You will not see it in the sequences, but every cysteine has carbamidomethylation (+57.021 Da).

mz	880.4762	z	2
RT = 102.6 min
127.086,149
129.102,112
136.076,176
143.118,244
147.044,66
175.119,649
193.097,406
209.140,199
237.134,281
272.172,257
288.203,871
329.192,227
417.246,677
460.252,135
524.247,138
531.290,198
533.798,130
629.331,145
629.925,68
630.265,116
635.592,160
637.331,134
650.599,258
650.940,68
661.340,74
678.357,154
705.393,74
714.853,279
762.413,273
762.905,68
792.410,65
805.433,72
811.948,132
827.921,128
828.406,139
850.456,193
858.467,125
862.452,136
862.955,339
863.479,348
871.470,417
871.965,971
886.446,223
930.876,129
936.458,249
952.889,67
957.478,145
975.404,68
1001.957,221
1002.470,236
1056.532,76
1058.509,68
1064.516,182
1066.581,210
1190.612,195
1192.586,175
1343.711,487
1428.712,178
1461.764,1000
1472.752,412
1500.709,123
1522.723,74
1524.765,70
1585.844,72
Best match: HVGTEIGPIARPDEIR
Confidence: 99%
PTMs: none
Molecular formula: C76H126N24O24
Precursor mass error: +0.1 ppm
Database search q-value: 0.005
Measured neutral mass: 1758.938 Da
Specificity: one end was not made by the enzyme
Order taken from the database: G3-E5, P8-R11, P12-D13
Annotated peaks:
175.119 y1 +R
288.203 y2 +I
417.246 y3 +E
629.331 y5 +PD
533.798 y9(2+)
762.413 y14(2+)
811.948 y15(2+) +V
237.134 b2 +HV
524.247 b5 +GTE
637.331 b6 +I
1343.711 b13
1472.752 b14 +E
1585.844 b15 +I
209.140 a2
871.470 parent-18(2+)
871.965 parent-17(2+)

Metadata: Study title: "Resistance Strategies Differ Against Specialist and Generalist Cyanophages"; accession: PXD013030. Sample conditions: organism: Synechococcus; treatment: cyanophage infection. The digest was prepared with trypsin. Spectra were acquired by HCD fragmentation; the instrument was Q Exactive.